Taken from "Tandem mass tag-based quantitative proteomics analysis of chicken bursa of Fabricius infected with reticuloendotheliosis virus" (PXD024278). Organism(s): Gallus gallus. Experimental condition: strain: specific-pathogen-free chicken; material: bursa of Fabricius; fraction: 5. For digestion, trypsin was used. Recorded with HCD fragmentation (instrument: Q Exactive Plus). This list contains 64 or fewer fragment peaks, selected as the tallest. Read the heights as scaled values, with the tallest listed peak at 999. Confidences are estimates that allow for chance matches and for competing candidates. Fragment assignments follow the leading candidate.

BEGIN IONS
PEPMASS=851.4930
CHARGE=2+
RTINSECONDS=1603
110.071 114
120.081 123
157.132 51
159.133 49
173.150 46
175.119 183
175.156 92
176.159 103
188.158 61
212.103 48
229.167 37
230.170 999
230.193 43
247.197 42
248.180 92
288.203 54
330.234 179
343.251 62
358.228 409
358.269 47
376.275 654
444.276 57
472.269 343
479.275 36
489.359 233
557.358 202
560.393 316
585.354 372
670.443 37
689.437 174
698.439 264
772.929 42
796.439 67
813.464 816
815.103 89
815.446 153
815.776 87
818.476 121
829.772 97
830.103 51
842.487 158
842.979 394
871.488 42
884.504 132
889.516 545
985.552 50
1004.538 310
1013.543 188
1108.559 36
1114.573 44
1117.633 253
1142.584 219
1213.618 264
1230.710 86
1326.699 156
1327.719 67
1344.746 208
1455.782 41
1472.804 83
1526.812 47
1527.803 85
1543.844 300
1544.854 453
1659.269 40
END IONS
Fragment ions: 230.17 (intact tag); 330.23 (a1); 358.23 (b1); 376.28 (y1); 444.28 (a2); 472.27 (b2); 489.36 (y2); 557.36 (a3); 560.39 (y3); 585.35 (b3); 670.44 (a4); 689.44 (y4); 698.44 (b4); 796.44 (b5-NH3); 813.46 (b5); 818.48 (y5); 842.49 (parent-H2O^2); 842.98 (parent-NH3^2); 884.50 (b6); 889.52 (y6); 985.55 (a7); 1004.54 (y7); 1013.54 (b7); 1117.63 (y8); 1142.58 (b8); 1213.62 (b9); 1230.71 (y9); 1326.70 (b10); 1327.72 (y10-NH3); 1344.75 (y10)
First choice: [TMT6plex]-QNLLDAEEALK[TMT6plex]
Certainty: 0.99
PTMs: a TMT 6/10/11-plex tag on the N-terminus and a TMT 6/10/11-plex tag on K11; Calculated monoisotopic mass: 1700.9714 Da; Bonds covered: 10 of 10; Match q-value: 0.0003